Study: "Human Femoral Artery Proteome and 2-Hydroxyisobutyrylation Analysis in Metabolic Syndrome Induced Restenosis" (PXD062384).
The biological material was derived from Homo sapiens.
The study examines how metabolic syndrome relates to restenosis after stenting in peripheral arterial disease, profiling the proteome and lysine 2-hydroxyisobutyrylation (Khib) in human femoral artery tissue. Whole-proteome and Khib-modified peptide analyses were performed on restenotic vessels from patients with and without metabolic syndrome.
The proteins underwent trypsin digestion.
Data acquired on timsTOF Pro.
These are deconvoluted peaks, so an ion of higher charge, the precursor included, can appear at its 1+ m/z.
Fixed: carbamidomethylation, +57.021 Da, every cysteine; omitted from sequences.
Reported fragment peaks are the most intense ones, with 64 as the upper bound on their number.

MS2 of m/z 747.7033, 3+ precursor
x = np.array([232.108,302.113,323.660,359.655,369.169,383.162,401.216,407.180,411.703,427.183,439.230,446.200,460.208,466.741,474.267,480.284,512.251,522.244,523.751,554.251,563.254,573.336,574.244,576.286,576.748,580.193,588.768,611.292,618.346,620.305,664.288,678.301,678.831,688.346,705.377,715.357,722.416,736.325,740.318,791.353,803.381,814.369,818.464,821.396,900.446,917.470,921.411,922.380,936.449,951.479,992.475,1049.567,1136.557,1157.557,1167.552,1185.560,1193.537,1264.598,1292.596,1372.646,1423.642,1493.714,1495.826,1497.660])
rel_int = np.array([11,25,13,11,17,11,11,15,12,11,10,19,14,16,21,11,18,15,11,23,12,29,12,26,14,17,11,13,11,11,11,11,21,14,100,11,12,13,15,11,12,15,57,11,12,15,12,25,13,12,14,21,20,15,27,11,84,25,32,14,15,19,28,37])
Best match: LHTSHCLASGEVMISSLGDVK
Confidence in the match: 0.90
Modified residues: only the fixed ones | Chemical formula: C94H157N27O32S2 | Mass error: -2.2 ppm | Explained intensity: 36% | Bonds covered: 8 of 20 | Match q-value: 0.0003 | Neutral mass: 2240.088 Da | Order taken from the database: L1-S4, L7-E11, S16-K21
Ions assigned:
618.346,y6
705.377,y7
818.464,y8
439.230,b4
576.286,b5
736.325,b6
1193.537,b11
1292.596,b12
1423.642,b13
688.346,y7-NH3
401.216,y8-NH3^2
466.741,y9-NH3^2
936.449,y18-H2O^2
359.655,b6-H2O^2
523.751,b10-H2O^2
803.381,b15-H2O^2